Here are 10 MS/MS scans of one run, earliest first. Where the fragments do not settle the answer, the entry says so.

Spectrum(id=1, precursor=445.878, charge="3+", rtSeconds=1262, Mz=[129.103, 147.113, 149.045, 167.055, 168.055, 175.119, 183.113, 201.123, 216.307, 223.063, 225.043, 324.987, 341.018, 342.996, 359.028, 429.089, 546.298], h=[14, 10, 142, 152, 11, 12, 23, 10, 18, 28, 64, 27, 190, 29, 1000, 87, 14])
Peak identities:
* 175.119 = y1
* 201.123 = a2
* 546.298 = y5
Best hit: EVEM(+15.99)DAVGKEGR (confidence 60%)

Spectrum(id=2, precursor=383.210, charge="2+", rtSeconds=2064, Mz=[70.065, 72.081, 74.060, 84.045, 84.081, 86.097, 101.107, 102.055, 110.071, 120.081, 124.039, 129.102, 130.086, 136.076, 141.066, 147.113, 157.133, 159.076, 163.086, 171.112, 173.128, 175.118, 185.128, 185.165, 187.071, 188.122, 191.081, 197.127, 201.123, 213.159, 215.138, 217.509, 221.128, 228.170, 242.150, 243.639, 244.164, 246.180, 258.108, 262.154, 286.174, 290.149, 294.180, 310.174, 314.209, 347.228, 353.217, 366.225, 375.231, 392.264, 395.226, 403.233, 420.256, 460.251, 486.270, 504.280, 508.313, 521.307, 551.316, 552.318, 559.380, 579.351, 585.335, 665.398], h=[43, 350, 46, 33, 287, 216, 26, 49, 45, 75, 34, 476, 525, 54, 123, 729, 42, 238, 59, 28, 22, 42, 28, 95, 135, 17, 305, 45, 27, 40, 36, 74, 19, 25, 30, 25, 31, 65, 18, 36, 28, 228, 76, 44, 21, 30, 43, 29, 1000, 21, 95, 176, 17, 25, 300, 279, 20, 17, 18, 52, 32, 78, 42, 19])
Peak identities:
* 74.060 = Imm-T
* 84.045 = Imm-E-H2O
* 84.081 = Imm-K-NH3
* 86.097 = Imm-L/I
* 101.107 = Imm-K
* 102.055 = Imm-E
* 120.081 = Imm-F
* 129.102 = y1-H2O
* 130.086 = y1-NH3
* 147.113 = y1
* 159.076 = a2
* 187.071 = b2
* 258.108 = b3
* 286.174 = internal AIT
* 294.180 = y2
* 395.226 = y3
* 508.313 = y4
* 579.351 = y5
Best hit: GEAITFK (confidence 95%)

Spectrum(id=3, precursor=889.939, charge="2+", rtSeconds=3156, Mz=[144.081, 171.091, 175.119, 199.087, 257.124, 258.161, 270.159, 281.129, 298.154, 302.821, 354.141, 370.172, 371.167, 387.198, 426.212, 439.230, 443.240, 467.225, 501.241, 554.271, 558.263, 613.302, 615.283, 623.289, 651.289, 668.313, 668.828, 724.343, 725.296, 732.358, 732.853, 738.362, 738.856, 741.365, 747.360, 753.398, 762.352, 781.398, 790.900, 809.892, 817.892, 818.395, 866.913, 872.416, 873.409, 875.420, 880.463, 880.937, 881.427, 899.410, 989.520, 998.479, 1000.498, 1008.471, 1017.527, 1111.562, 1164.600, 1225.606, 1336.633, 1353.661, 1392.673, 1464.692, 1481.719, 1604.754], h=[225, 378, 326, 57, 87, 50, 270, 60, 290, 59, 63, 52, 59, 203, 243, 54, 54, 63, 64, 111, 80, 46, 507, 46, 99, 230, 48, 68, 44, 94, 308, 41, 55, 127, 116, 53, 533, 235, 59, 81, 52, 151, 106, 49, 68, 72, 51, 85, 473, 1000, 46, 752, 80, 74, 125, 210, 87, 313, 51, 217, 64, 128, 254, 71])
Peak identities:
* 175.119 = y1
* 370.172 = y3-NH3
* 371.167 = internal QQN
* 387.198 = y3
* 501.241 = y4
* 558.263 = y5
* 615.283 = y6
* 762.352 = y7
* 880.937 = prec-H2O²⁺
* 881.427 = prec-NH3²⁺
* 989.520 = a8
* 1000.498 = b8-NH3
* 1017.527 = b8
* 1392.673 = b12
* 1604.754 = b14
Best hit: WLQQNIAYFGGNPDR (confidence 85%); or WLQQNAIYFGGNPDR (confidence 5%)
Two adjacent residues could be the other way round.

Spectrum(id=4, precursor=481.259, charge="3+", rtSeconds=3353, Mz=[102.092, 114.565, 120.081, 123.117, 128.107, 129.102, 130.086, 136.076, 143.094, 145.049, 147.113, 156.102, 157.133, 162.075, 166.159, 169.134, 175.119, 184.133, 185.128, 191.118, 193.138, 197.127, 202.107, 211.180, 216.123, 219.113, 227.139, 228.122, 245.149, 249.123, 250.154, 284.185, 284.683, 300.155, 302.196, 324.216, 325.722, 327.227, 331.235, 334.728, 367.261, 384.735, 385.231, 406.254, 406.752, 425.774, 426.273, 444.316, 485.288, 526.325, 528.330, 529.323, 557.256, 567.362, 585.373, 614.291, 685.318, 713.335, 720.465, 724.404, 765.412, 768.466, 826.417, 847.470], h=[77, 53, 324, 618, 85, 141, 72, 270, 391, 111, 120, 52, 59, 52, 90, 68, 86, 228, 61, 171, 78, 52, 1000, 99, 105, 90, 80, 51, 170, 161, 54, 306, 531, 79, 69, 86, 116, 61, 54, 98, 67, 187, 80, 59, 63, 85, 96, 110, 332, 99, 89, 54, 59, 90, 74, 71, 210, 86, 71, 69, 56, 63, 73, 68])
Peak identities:
* 129.102 = y1-H2O
* 130.086 = y1-NH3
* 136.076 = Imm-Y
* 147.113 = y1
* 331.235 = y3
* 444.316 = y4
* 557.256 = b5-H2O
* 720.465 = y6
Best hit: KEDTTM(+15.99)YLLALK (confidence 90%)

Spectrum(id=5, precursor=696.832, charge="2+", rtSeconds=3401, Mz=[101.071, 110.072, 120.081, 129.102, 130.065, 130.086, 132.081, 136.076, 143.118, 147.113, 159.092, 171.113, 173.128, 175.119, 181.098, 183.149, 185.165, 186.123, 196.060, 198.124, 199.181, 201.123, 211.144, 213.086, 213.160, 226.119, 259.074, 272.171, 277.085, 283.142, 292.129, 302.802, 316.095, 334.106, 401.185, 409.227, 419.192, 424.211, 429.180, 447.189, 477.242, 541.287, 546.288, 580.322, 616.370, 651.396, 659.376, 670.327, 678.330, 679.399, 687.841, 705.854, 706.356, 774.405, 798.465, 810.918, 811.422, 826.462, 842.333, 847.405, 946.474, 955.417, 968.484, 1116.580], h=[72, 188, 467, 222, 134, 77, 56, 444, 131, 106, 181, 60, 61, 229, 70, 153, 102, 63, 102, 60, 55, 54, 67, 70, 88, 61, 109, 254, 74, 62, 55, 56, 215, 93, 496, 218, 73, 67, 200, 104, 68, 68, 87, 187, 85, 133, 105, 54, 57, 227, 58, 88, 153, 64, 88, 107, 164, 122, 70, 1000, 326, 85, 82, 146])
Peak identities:
* 159.092 = Imm-W
* 175.119 = y1
* 213.086 = b2-CH4SO
* 259.074 = b2-H2O
* 277.085 = b2
* 316.095 = b3-H2O
* 334.106 = b3
* 424.211 = y8²⁺
* 429.180 = b4-H2O
* 447.189 = b4
* 477.242 = y5
* 847.405 = y8
* 946.474 = y9
* 1116.580 = y11
Best hit: EM(+15.99)GIVPSWGGTSR (confidence 99%)

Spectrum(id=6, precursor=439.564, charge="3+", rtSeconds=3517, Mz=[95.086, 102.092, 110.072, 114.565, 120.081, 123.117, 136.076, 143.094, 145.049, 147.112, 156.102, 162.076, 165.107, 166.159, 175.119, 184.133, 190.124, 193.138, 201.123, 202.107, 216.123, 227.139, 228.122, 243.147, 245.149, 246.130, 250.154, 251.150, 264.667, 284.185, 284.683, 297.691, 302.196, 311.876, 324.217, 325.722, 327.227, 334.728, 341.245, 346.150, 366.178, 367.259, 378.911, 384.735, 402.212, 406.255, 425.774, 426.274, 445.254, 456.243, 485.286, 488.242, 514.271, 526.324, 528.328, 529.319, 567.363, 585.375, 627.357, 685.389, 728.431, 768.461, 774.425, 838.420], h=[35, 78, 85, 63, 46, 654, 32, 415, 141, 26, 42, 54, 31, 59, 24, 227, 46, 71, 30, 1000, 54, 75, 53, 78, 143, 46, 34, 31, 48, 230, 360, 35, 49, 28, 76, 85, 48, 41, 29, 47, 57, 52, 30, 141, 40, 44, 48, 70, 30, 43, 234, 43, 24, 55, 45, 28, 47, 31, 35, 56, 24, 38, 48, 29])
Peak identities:
* 110.072 = Imm-H
* 120.081 = Imm-F
* 175.119 = y1
* 201.123 = a2
* 456.243 = y7-CH4SO²⁺
* 488.242 = y7²⁺
* 514.271 = y4-CH4SO
* 627.357 = y5-CH4SO
* 774.425 = y6-CH4SO
* 838.420 = y6
Best hit: IDLHFLQQM(+15.99)R (confidence 90%)

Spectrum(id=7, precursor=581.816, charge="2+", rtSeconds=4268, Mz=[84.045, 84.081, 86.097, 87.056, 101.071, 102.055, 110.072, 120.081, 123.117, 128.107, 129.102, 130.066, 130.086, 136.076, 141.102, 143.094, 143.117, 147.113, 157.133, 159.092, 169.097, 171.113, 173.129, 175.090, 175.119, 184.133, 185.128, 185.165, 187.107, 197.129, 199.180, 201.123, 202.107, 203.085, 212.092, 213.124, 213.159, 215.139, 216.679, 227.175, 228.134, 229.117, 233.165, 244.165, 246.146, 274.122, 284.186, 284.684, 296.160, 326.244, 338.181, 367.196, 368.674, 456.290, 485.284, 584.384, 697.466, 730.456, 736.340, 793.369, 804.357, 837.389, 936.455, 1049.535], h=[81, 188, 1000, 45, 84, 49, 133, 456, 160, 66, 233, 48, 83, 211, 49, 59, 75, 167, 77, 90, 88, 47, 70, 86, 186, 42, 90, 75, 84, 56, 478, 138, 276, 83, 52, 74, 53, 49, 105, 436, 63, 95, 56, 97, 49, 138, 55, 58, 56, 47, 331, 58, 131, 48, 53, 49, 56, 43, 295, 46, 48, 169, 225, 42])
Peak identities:
* 86.097 = Imm-L/I
* 136.076 = Imm-Y
* 159.092 = Imm-W
* 173.129 = internal VT-CO
* 175.119 = y1
* 185.165 = internal LV-CO
* 199.180 = a2
* 201.123 = internal VT
* 213.159 = internal LV
* 227.175 = b2
* 326.244 = b3
* 338.181 = y2
* 368.674 = y5²⁺
* 736.340 = y5
* 837.389 = y6
* 936.455 = y7
* 1049.535 = y8
Best hit: ILVTPWDYR (confidence 99%)

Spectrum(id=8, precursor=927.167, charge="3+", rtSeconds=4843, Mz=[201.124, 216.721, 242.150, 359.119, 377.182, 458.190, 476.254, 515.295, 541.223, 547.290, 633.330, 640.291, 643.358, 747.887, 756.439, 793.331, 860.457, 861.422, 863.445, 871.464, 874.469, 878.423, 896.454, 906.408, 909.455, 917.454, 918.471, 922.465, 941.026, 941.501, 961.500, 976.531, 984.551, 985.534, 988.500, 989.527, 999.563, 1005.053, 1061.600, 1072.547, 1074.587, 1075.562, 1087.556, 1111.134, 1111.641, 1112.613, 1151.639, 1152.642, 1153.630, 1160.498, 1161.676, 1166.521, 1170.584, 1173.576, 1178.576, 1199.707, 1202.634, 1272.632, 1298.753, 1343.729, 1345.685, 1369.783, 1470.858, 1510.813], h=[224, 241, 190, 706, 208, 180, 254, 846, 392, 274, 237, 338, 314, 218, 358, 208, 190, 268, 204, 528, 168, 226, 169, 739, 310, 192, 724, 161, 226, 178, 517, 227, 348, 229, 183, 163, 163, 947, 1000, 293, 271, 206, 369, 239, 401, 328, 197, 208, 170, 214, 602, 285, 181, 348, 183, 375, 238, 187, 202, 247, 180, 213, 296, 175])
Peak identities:
* 242.150 = internal IGA
* 359.119 = b3
* 458.190 = b4
* 541.223 = b5-H2O
* 640.291 = b6-H2O
* 860.457 = b17²⁺
* 922.465 = b19-H2O²⁺
* 941.026 = y18²⁺
* 976.531 = y19²⁺
* 1005.053 = y20²⁺
* 1061.600 = y21²⁺
* 1111.134 = y22²⁺
* 1111.641 = y22²⁺ M+1
* 1152.642 = y23-H2O²⁺
* 1161.676 = y23²⁺
* 1510.813 = y14
Best hit: DDQVTVIGAGVTLHEALAAAESLKKDK (confidence 90%)
Another precursor seems to contribute: HGNPNSEGLPYWPVM(+15.99)DHDEQYLQLDIQPSVGR (4+), giving y5 515.295, y6 643.358, y7 756.439, y8 871.464, b9 906.408, y9 984.551, y10 1112.613, b11 1166.521

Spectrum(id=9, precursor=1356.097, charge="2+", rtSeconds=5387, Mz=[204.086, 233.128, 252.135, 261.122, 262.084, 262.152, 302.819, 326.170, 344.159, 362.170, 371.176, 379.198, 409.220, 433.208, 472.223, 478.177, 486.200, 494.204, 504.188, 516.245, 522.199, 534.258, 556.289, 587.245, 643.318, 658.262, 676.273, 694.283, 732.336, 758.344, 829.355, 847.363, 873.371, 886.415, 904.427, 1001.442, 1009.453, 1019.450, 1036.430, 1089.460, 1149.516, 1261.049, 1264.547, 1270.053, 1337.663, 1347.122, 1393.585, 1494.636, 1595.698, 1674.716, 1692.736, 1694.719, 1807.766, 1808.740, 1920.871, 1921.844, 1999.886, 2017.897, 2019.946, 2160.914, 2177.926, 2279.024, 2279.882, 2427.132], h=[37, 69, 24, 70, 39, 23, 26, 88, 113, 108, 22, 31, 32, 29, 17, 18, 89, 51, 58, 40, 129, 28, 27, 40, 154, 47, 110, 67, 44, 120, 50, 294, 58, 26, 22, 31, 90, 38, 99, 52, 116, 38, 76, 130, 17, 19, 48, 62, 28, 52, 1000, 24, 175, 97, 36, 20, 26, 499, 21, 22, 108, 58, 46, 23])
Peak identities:
* 233.128 = internal PY-CO
* 252.135 = b3-H2O
* 261.122 = internal PY
* 262.084 = internal TC(+57.02)
* 262.152 = y2
* 326.170 = internal PLD
* 344.159 = internal TPY-H2O
* 362.170 = internal TPY
* 371.176 = internal C(+57.02)PL
* 409.220 = y3
* 433.208 = b4
* 472.223 = internal TC(+57.02)PL
* 486.200 = internal C(+57.02)PLD
* 516.245 = b5-H2O
* 522.199 = internal PYTC(+57.02)
* 534.258 = b5
* 556.289 = y4
* 643.318 = y5
* 676.273 = b6-H2O
* 694.283 = b6
* 732.336 = internal PYTC(+57.02)PL
* 758.344 = y6
* 873.371 = y7
* 886.415 = b8-H2O
* 904.427 = b8
* 1001.442 = b9-H2O
* 1009.453 = y17²⁺
* 1019.450 = b9
* 1036.430 = y8
* 1089.460 = y18²⁺
* 1149.516 = y9
* 1261.049 = y21-H2O²⁺
* 1264.547 = y10
* 1270.053 = y21²⁺
* 1393.585 = y11
* 1494.636 = y12
* 1595.698 = y13
* 1674.716 = y14-H2O
* 1692.736 = y14
* 1807.766 = y15
* 1920.871 = y16
* 1999.886 = y17-H2O
* 2017.897 = y17
* 2160.914 = y18-NH3
* 2177.926 = y18
Best hit: ATPYTC(+57.02)PLDPTTEDIYDDSFFSR (confidence 99%)

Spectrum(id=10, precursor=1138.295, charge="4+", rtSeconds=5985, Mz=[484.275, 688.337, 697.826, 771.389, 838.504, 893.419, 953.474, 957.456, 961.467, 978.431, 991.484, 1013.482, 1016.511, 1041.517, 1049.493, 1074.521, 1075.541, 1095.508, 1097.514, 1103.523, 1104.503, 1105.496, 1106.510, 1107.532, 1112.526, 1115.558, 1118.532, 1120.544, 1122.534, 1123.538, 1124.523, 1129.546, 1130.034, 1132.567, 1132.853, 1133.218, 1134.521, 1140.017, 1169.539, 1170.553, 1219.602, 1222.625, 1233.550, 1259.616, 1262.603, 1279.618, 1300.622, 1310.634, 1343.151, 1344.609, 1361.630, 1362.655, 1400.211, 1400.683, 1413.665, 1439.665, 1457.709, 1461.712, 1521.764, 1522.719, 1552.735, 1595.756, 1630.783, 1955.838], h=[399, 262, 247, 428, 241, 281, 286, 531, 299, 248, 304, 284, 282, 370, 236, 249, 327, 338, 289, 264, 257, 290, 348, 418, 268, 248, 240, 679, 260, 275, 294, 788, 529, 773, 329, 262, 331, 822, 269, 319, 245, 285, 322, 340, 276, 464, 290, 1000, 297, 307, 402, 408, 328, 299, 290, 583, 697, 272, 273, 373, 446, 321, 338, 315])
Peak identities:
* 688.337 = y5
* 771.389 = b7
* 957.456 = b8
* 961.467 = y8
* 991.484 = y17²⁺
* 1104.503 = b9
* 1106.510 = y29³⁺
* 1169.539 = b10-CH4SO
* 1233.550 = b10
* 1259.616 = y11
* 1343.151 = y23²⁺
* 1344.609 = b23-H2O²⁺
* 1361.630 = b12
* 1521.764 = y26²⁺
* 1630.783 = y14
Best hit: RAAPFNNWM(+15.99)EGAM(+15.99)EDLQDTFIVHTIEEIQGLTTAHEQFK (confidence 90%)

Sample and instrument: The origin of the sample is Mus musculus. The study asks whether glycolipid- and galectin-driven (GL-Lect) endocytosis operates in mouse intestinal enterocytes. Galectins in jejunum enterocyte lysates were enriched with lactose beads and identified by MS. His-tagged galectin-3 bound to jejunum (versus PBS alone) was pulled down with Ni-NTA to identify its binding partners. The sample: strain: C57BL/6; material: jejunum enterocytes. Cleaved with trypsin. The technique used to fragment the peptides was HCD.